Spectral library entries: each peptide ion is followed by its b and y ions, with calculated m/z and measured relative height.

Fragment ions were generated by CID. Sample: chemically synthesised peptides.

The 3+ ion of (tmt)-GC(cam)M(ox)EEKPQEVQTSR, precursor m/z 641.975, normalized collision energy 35
262.151|20 [y(2)]
287.192|10 [b(1)]
363.199|40 [y(3)]
424.217|10 [y(7)++]
447.222|50 [b(2)]
472.743|470 [y(8)++]
490.723|20 [b(6)++]
491.257|100 [y(4)]
536.791|200 [y(9)++]
539.249|50 [b(7)++]
590.326|190 [y(5)]
594.258|110 [b(3)]
601.312|220 [y(10)++]
603.278|60 [b(8)++]
665.833|20 [y(11)++]
667.800|40 [b(9)++]
717.334|30 [b(10)++]
719.368|220 [y(6)]
723.300|270 [b(4)]
739.351|20 [y(12)++]
781.363|40 [b(11)++]
831.887|20 [b(12)++]
847.427|110 [y(7)]
852.343|440 [b(5)]
875.403|40 [b(13)++]
944.480|999 [y(8)]
980.438|190 [b(6)]
1072.575|20 [y(9)]

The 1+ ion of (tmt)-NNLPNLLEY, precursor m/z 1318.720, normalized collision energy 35
458.256|170 [b(2)]
571.340|490 [b(3)]
651.335|20 [y(5)]
668.393|20 [b(4)]
748.388|70 [y(6)]
782.436|170 [b(5)]
861.472|20 [y(7)]
895.520|450 [b(6)]
1008.604|549 [b(7)]
1137.646|999 [b(8)]

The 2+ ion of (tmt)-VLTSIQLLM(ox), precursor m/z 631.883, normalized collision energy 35
279.137|278 [y(2)]
329.239|19 [b(1)]
392.221|167 [y(3)]
442.323|55 [b(2)]
520.280|167 [y(4)]
543.370|55 [b(3)]
720.396|19 [y(6)]
743.486|259 [b(5)]
821.444|37 [y(7)]
871.545|611 [b(6)]
934.528|19 [y(8)]
984.629|832 [b(7)]
1097.713|999 [b(8)]

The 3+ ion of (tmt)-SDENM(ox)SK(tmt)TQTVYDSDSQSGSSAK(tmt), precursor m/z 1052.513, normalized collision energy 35
432.229|20 [b(2)]
447.313|10 [y(2)]
621.377|20 [y(4)]
633.824|20 [b(7)++]
678.398|40 [y(5)]
748.377|10 [b(9)++]
765.430|30 [y(6)]
798.901|30 [b(10)++]
848.435|30 [b(11)++]
893.489|10 [y(7)]
929.966|50 [b(12)++]
945.450|100 [y(16)++]
980.521|120 [y(8)]
987.480|170 [b(13)++]
1030.996|999 [b(14)++]
1088.509|130 [b(15)++]
1095.548|10 [y(9)]
1167.595|20 [y(18)++]
1182.580|90 [y(10)]
1196.055|20 [b(17)++]
1239.571|10 [b(18)++]
1266.640|20 [b(7)]
1297.607|70 [y(11)]
1311.598|10 [b(20)++]
1362.655|30 [y(21)++]
1460.670|50 [y(12)]
1660.786|20 [y(14)]

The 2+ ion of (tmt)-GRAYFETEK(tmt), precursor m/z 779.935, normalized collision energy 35
339.200|21 [b(4)++]
376.276|749 [y(1)]
443.293|187 [b(2)]
477.256|62 [b(6)++]
505.318|166 [y(2)]
514.330|187 [b(3)]
523.274|42 [y(6)++]
527.780|83 [b(7)++]
558.792|62 [y(7)++]
592.301|208 [b(8)++]
606.366|728 [y(3)]
636.843|104 [y(8)++]
677.393|146 [b(4)]
735.409|999 [y(4)]
824.462|125 [b(5)]
882.477|104 [y(5)]
953.504|520 [b(6)]
1045.540|146 [y(6)]
1054.552|125 [b(7)]
1116.578|333 [y(7)]
1183.594|603 [b(8)]
1272.679|62 [y(8)]

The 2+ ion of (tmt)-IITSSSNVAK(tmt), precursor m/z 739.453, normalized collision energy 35
343.254|749 [b(1)]
376.276|460 [y(1)]
447.313|500 [y(2)]
456.338|569 [b(2)]
546.381|180 [y(3)]
557.386|320 [b(3)]
644.418|210 [b(4)]
660.424|220 [y(4)]
747.456|260 [y(5)]
818.482|110 [b(6)]
834.488|360 [y(6)]
921.520|549 [y(7)]
932.525|280 [b(7)]
1022.568|979 [y(8)]
1031.593|400 [b(8)]
1102.631|300 [b(9)]
1135.652|999 [y(9)]

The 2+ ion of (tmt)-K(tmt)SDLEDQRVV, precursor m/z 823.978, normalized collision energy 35
373.256|10 [y(3)]
501.314|679 [y(4)]
573.824|60 [b(6)++]
587.428|70 [b(1)]
616.341|60 [y(5)]
637.853|30 [b(7)++]
674.460|30 [b(2)]
715.904|250 [b(8)++]
745.384|60 [y(6)]
765.438|170 [b(9)++]
789.487|410 [b(3)]
858.468|280 [y(7)]
902.571|30 [b(4)]
973.495|10 [y(8)]
1031.614|100 [b(5)]
1060.527|40 [y(9)]
1146.641|999 [b(6)]
1274.699|10 [b(7)]

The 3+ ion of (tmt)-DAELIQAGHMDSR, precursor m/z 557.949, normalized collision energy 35
175.119|37 [y(1)]
262.151|621 [y(2)]
323.142|61 [y(5)++]
345.197|37 [b(1)]
351.653|61 [y(6)++]
377.178|61 [y(3)]
416.234|24 [b(2)]
451.201|61 [y(8)++]
507.743|24 [y(9)++]
508.218|183 [y(4)]
545.277|195 [b(3)]
564.285|12 [y(10)++]
582.814|73 [b(9)++]
628.806|49 [y(11)++]
645.277|97 [y(5)]
648.334|134 [b(10)++]
658.361|414 [b(4)]
664.325|37 [y(12)++]
702.299|219 [y(6)]
705.848|999 [b(11)++]
749.364|61 [b(12)++]
771.445|231 [b(5)]
773.336|207 [y(7)]
899.504|61 [b(6)]
901.394|85 [y(8)]
970.541|37 [b(7)]
1027.562|37 [b(8)]

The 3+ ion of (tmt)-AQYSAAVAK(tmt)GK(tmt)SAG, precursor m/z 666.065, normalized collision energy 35
301.207|61 [b(1)]
429.266|85 [b(2)]
503.326|49 [y(6)++]
538.845|85 [y(7)++]
588.379|195 [y(8)++]
591.366|219 [y(4)]
592.329|110 [b(3)]
623.898|85 [y(9)++]
648.388|268 [y(5)]
659.416|37 [y(10)++]
674.903|61 [b(9)++]
679.361|37 [b(4)]
702.932|122 [y(11)++]
750.398|61 [b(5)]
784.464|134 [y(12)++]
821.435|73 [b(6)]
848.493|171 [y(13)++]
920.504|999 [b(7)]
991.541|24 [b(8)]
1005.646|37 [y(6)]
1076.683|49 [y(7)]
1175.751|49 [y(8)]
1246.788|12 [y(9)]

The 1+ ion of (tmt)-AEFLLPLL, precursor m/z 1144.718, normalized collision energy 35
430.250|130 [b(2)]
577.318|350 [b(3)]
690.402|849 [b(4)]
803.486|999 [b(5)]
900.539|70 [b(6)]
1013.623|250 [b(7)]

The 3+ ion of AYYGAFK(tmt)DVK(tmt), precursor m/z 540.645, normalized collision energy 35
235.108|83 [b(2)]
376.276|943 [y(1)]
398.171|111 [b(3)]
455.193|83 [b(4)]
474.318|416 [y(4)++]
475.344|263 [y(2)]
515.782|763 [b(7)++]
526.230|319 [b(5)]
547.852|652 [y(5)++]
573.295|277 [b(8)++]
583.371|222 [y(6)++]
590.371|500 [y(3)]
611.882|832 [y(7)++]
622.829|999 [b(9)++]
673.298|111 [b(6)]
693.413|541 [y(8)++]